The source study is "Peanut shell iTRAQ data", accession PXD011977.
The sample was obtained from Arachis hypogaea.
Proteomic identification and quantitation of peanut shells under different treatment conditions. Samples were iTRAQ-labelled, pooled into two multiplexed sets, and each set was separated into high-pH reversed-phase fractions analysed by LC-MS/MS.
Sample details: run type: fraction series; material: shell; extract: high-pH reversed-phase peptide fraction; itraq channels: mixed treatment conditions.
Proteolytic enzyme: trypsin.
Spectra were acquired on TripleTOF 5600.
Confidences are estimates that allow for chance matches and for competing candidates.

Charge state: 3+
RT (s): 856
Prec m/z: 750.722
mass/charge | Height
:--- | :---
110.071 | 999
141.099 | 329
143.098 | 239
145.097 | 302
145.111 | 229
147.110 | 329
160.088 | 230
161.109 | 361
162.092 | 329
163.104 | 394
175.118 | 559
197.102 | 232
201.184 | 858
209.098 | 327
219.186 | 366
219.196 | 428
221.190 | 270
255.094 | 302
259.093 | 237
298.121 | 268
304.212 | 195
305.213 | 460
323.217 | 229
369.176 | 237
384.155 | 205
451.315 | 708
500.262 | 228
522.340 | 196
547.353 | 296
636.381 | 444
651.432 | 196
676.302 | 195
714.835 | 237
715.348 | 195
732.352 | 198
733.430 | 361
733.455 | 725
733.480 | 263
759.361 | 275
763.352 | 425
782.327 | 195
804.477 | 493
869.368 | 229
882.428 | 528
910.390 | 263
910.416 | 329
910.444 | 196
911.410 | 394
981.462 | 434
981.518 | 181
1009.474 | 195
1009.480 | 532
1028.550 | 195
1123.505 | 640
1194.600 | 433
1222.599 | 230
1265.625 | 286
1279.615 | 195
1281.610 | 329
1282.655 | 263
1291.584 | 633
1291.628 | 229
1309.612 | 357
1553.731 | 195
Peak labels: 451.315: y1, 733.455: y4, 804.477: y5, 676.302: b6, 763.352: b7, 910.416: b8, 1009.474: b9, 1123.505: b10, 1222.599: b11, 1309.612: b12, 759.361: b14^2, 981.518: y16-NH3^2, 384.155: b3-NH3, 1291.628: b12-H2O, 714.835: b13-H2O^2, 110.071: H immonium, 305.213: whole tag
Hits: {"DREFAGSFVNVSHAPNAK(+304.21)": "99%"}
Cleavages seen: 10 of 17
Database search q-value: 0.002
Measured neutral mass: 2249.144 Da
Stretches of unproven order: D1-G6, P15-A17